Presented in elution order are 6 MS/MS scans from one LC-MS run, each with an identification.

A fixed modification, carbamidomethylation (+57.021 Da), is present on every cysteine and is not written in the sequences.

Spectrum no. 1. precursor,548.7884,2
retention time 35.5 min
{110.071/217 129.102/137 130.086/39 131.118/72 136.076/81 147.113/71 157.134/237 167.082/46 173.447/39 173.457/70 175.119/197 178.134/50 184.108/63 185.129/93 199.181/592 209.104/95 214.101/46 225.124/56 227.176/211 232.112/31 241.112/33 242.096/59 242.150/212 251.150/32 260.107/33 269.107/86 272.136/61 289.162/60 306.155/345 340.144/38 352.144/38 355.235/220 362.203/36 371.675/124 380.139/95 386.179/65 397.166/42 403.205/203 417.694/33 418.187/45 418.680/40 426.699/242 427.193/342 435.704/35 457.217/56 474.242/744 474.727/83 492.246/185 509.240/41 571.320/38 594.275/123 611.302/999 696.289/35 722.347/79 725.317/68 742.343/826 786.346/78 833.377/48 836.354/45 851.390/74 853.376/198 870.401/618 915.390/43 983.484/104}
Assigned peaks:
| m/z | ion |
|---|---|
| 175.119 | y1 +R |
| 289.162 | y2 +N |
| 403.205 | y3 +N |
| 474.242 | y4 +A |
| 611.302 | y5 +H |
| 306.155 | y5 2+ |
| 742.343 | y6 +M |
| 371.675 | y6 2+ |
| 870.401 | y7 +Q |
| 435.704 | y7 2+ |
| 983.484 | y8 +L |
| 492.246 | y8 2+ |
| 227.176 | b2 +IL |
| 355.235 | b3 +Q |
| 272.136 | y2-NH3 |
| 386.179 | y3-NH3 |
| 457.217 | y4-NH3 |
| 594.275 | y5-NH3 |
| 725.317 | y6-NH3 |
| 853.376 | y7-NH3 |
| 427.193 | y7-NH3 2+ |
| 199.181 | a2 |
| 209.104 | internal HA |
| 232.112 | internal QM-CO |
| 241.112 | internal MH-CO |
| 242.150 | internal LQ |
| 260.107 | internal QM |
| 269.107 | internal MH |
| 340.144 | internal MHA |
| 397.166 | internal QMH |
| 110.071 | imm(H) |
Suggested sequence: ILQMHANNR
Certainty: very high, 99%
PTMs: none; Backbone bonds with an ion: 8 of 8; Protein match: Elongation factor G (fusA, Q8R602); Species: Fusobacterium nucleatum; Precursor neutral mass: 1095.562 Da

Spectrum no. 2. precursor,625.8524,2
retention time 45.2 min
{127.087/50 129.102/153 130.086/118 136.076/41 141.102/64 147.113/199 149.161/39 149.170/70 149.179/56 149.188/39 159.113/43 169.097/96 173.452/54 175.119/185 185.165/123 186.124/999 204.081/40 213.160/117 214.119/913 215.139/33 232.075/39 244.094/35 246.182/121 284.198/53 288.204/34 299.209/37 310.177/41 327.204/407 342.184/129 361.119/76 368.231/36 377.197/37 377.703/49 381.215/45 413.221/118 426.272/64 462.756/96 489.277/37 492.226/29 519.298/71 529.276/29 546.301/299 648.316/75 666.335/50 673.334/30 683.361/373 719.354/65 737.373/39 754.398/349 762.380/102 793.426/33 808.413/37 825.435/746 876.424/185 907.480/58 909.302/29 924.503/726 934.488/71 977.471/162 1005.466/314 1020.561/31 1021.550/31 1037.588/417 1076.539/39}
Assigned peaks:
| m/z | ion |
|---|---|
| 175.119 | y1 +R |
| 288.204 | y2 +L |
| 489.277 | y4 +NS |
| 546.301 | y5 +G |
| 683.361 | y6 +H |
| 342.184 | y6 2+ |
| 754.398 | y7 +A |
| 377.703 | y7 2+ |
| 825.435 | y8 +A |
| 413.221 | y8 2+ |
| 924.503 | y9 +V |
| 462.756 | y9 2+ |
| 1037.588 | y10 +I |
| 519.298 | y10 2+ |
| 214.119 | b2 +NV |
| 327.204 | b3 +I |
| 426.272 | b4 +V |
| 529.276 | y5-NH3 |
| 666.335 | y6-NH3 |
| 737.373 | y7-NH3 |
| 808.413 | y8-NH3 |
| 907.480 | y9-NH3 |
| 1020.561 | y10-NH3 |
| 310.177 | b3-NH3 |
| 186.124 | a2 |
| 299.209 | a3 |
| 185.165 | internal VI-CO |
| 213.160 | internal VI |
| 284.198 | internal IVA |
Suggested sequence: NVIVAAHGNSLR
Certainty: very high, 99%
PTMs: none; Backbone bonds with an ion: 9 of 11; Protein match: 2,3-bisphosphoglycerate-dependent phosphoglycerate mutase (gpmA, Q8RFG9); Species: Fusobacterium nucleatum; Precursor neutral mass: 1249.690 Da

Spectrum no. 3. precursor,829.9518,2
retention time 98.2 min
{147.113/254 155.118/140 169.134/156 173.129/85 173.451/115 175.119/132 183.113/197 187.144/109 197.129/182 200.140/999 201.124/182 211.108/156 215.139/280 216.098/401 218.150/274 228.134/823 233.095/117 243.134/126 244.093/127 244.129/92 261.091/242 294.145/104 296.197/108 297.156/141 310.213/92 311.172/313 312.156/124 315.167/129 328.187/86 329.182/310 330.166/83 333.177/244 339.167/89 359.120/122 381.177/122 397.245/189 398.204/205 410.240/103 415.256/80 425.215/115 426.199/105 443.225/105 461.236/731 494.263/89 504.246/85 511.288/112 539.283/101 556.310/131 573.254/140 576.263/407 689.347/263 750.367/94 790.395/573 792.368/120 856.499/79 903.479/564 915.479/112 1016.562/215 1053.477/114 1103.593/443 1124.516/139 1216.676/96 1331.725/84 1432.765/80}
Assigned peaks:
| m/z | ion |
|---|---|
| 147.113 | y1 +K |
| 218.150 | y2 +A |
| 333.177 | y3 +D |
| 461.236 | y5 +GA |
| 576.263 | y6 +D |
| 689.347 | y7 +I |
| 790.395 | y8 +T |
| 903.479 | y9 +I |
| 1016.562 | y10 +I |
| 1103.593 | y11 +S |
| 1216.676 | y12 +L |
| 228.134 | b2 +NL |
| 329.182 | b3 +T |
| 443.225 | b4 +N |
| 556.310 | b5 +L |
| 201.124 | y2-NH3 |
| 315.167 | y3-H2O |
| 211.108 | b2-NH3 |
| 311.172 | b3-H2O |
| 312.156 | b3-NH3 |
| 425.215 | b4-H2O |
| 426.199 | b4-NH3 |
| 539.283 | b5-NH3 |
| 200.140 | a2 |
| 187.144 | internal LT-CO |
| 197.129 | internal LT-H2O |
| 215.139 | internal LT |
| 216.098 | internal TN |
| 244.093 | internal DGA |
| 330.166 | internal TID |
| 359.120 | internal DGAD |
| 415.256 | internal SIIT |
Suggested sequence: NLTNLSIITIDGADAK
Certainty: very high, 99%
PTMs: none; Backbone bonds with an ion: 13 of 15; Protein match: Ribonuclease R (rnr, D5RAL6); Species: Fusobacterium nucleatum; Precursor neutral mass: 1657.889 Da

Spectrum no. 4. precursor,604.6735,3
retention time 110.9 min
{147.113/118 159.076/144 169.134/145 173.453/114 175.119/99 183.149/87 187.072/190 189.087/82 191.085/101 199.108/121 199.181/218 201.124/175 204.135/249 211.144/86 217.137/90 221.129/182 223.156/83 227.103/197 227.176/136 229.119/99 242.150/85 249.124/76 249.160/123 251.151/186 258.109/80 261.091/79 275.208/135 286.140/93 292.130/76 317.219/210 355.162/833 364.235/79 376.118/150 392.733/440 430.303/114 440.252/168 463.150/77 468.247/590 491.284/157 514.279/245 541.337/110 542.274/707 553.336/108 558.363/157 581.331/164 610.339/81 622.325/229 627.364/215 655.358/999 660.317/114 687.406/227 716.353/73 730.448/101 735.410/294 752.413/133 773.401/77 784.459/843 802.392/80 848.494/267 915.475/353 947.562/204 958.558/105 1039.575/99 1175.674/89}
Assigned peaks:
| m/z | ion |
|---|---|
| 147.113 | y1 +K |
| 204.135 | y2 +G |
| 317.219 | y3 +I |
| 430.303 | y4 +I |
| 558.363 | y5 +Q |
| 687.406 | y6 +E |
| 784.459 | y7 +P |
| 392.733 | y7 2+ |
| 292.130 | b3 +SGF |
| 542.274 | b5 +IH |
| 655.358 | b6 +I |
| 752.413 | b7 +P |
| 915.475 | b8 +Y |
| 541.337 | y5-NH3 |
| 627.364 | y11-NH3 2+ |
| 514.279 | a5 |
| 355.162 | internal PEQ |
| 364.235 | internal IHI |
| 468.247 | internal LPEQ |
| 581.331 | internal PEQII |
Suggested sequence: SGFIHIPYLPEQIIGK
Certainty: very high, 99%
PTMs: none; Backbone bonds with an ion: 12 of 15; Protein match: Pyrrolidone-carboxylate peptidase (pcp, Q8RI83); Species: Fusobacterium nucleatum; Precursor neutral mass: 1810.999 Da

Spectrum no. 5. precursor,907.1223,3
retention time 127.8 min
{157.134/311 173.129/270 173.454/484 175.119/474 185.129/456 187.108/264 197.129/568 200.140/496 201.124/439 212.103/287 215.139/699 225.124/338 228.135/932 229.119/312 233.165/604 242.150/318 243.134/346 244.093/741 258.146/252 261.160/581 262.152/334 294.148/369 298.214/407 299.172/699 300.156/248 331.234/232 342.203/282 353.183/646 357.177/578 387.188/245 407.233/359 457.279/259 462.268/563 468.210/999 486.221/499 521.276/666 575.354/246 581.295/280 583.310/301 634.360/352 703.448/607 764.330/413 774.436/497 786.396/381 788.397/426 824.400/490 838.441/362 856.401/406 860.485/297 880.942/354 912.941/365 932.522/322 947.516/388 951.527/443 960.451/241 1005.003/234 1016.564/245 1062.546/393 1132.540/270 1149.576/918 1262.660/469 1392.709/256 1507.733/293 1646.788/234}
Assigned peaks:
| m/z | ion |
|---|---|
| 175.119 | y1 +R |
| 262.152 | y2 +S |
| 462.268 | y4 +TV |
| 575.354 | y5 +L |
| 703.448 | y6 +K |
| 947.516 | y8 +ED |
| 1062.546 | y9 +D |
| 1149.576 | y10 +S |
| 1262.660 | y11 +L |
| 243.134 | b2 +EL |
| 486.221 | b4 +QD |
| 1646.788 | y15-CH4SO |
| 225.124 | b2-H2O |
| 353.183 | b3-H2O |
| 468.210 | b4-H2O |
| 581.295 | b5-H2O |
| 215.139 | a2 |
| 298.214 | internal IIA |
| 342.203 | internal DII |
| 357.177 | internal LQD |
Suggested sequence: ELQDIIAILGM(+15.99)DELSDEDKLTVSR
Certainty: high, 90%
PTMs: oxidation on M11; Backbone bonds with an ion: 11 of 23; Protein match: ATP synthase subunit beta (atpD, Q8RGE2); Species: Fusobacterium nucleatum; Precursor neutral mass: 2718.345 Da

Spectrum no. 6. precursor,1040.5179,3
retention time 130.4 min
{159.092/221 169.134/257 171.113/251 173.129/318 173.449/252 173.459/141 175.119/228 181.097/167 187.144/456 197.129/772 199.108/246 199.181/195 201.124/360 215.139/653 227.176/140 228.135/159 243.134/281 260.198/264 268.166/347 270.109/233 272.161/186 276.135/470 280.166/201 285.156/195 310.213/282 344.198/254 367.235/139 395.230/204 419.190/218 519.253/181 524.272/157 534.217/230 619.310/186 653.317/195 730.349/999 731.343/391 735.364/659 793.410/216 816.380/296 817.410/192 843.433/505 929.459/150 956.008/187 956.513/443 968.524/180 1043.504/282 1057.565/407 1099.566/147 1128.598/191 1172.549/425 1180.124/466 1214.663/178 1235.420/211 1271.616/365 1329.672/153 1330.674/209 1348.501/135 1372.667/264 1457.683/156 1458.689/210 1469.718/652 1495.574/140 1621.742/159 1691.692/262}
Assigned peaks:
| m/z | ion |
|---|---|
| 175.119 | y1 +R |
| 519.253 | y5 |
| 730.349 | y7 +PN |
| 843.433 | y8 +I |
| 956.513 | y9 +I |
| 1057.565 | y10 +T |
| 1128.598 | y11 +A |
| 1329.672 | y14 +GGS |
| 227.176 | b2 +II |
| 929.459 | y19-NH3 2+ |
| 199.181 | a2 |
| 1330.674 | y14 isotope |
Suggested sequence: IIGIDLGTTNSCVAVM(+15.99)EGGSATIIPNSEGAR
Certainty: high, 90%
PTMs: oxidation on M16; Backbone bonds with an ion: 9 of 30; Protein match: Chaperone protein DnaK (dnaK, Q8RH05); Species: Fusobacterium nucleatum; Precursor neutral mass: 3118.532 Da

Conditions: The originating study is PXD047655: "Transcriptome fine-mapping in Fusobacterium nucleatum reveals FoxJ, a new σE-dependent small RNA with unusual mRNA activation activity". The sample is from Fusobacterium nucleatum subsp. nucleatum ATCC 23726. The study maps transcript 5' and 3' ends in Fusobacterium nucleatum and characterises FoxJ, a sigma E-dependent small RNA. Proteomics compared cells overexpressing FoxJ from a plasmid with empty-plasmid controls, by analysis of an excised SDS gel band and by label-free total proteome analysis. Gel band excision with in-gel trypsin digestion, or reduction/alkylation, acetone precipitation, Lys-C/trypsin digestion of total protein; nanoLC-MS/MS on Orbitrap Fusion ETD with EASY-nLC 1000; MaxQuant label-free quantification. Experimental condition: strain: ATCC 23726; material: cells; genome: NZ_CP028109.1. The digestion used trypsin. Recorded with HCD fragmentation (instrument: Orbitrap Fusion).